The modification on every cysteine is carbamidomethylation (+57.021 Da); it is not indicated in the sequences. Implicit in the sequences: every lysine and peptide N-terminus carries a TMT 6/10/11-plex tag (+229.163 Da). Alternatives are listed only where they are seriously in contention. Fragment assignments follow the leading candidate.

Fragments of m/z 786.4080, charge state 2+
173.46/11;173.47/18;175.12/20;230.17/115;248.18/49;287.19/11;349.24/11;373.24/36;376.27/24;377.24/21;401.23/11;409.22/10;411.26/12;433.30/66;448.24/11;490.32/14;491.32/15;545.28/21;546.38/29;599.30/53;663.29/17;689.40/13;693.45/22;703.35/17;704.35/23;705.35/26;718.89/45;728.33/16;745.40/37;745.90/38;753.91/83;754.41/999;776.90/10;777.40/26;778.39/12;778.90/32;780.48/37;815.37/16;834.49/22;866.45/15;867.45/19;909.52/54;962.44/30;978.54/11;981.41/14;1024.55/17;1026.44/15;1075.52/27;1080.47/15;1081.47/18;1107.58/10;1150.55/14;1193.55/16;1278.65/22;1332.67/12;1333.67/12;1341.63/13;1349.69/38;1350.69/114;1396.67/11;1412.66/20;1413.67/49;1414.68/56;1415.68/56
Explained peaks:
376.27	y1
433.30	y2
546.38	y3
693.45	y4
780.48	y5
909.52	y6
1024.55	y7
287.19	b1
401.23	b2
663.29	b4
1026.44	b7
1107.58	y8-CH4SO
599.30	b4-CH4SO
728.33	b5-CH4SO
815.37	b6-CH4SO
962.44	b7-CH4SO
1075.52	b8-CH4SO
373.24	a2
754.41	parent-CH4SO^2
777.40	parent-H2O^2
230.17	cleaved tag
Putative IDs: {"GNM(ox)DESFIGK": "fairly high"}
Matched intensity: 60%
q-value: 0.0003
From protein: Acetolactate synthase (CTHT_0031330, G0S4K5)
Position in protein: 86-95
Taxon: Chaetomium thermophilum

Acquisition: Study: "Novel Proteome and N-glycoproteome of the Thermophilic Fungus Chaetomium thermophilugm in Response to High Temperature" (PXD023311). The sample was obtained from Thermochaetoides thermophila. Sample details: strain: CGMCC 3.17990; material: mycelium; medium: CCM medium; time: 3 days growth; temperature: 30, 50 and 55 °C mixed in one TMT set; fraction: 11. Protease for the digest: trypsin. Spectra were acquired by HCD fragmentation; the instrument was Q Exactive Plus.